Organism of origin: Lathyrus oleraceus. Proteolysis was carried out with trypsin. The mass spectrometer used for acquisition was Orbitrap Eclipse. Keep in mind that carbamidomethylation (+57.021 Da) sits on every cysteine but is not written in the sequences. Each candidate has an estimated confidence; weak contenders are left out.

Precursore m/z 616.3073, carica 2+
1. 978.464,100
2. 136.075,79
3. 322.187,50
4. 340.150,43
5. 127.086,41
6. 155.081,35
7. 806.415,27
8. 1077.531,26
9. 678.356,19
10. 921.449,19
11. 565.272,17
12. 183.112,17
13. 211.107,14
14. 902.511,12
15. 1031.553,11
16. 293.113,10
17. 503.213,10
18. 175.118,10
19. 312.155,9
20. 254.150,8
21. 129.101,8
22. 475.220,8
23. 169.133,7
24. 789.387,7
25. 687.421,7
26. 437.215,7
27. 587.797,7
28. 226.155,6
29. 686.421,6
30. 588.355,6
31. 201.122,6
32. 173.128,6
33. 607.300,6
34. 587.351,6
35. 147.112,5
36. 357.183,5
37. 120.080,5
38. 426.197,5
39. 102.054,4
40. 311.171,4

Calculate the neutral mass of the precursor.
Subtract 1.00728 from the m/z and multiply the result by 2: 1230.600 Da.

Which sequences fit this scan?
1. GPVGDQIQDFR (very strong, 99%)

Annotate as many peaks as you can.
imm. F = 120.080 | a2 = 127.086 | b2 = 155.081 | y1 = 175.118 | a3 = 226.155 | b3 = 254.150 | b4 = 311.171 | y2 = 322.187 | b5 = 426.197 | y3 = 437.215 | y4 = 565.272 | y10(2+) = 587.797 | p-H2O(2+) = 607.300 | y5 = 678.356 | y6-NH3 = 789.387 | y6 = 806.415 | y7 = 921.449 | y8 = 978.464 | y9 = 1077.531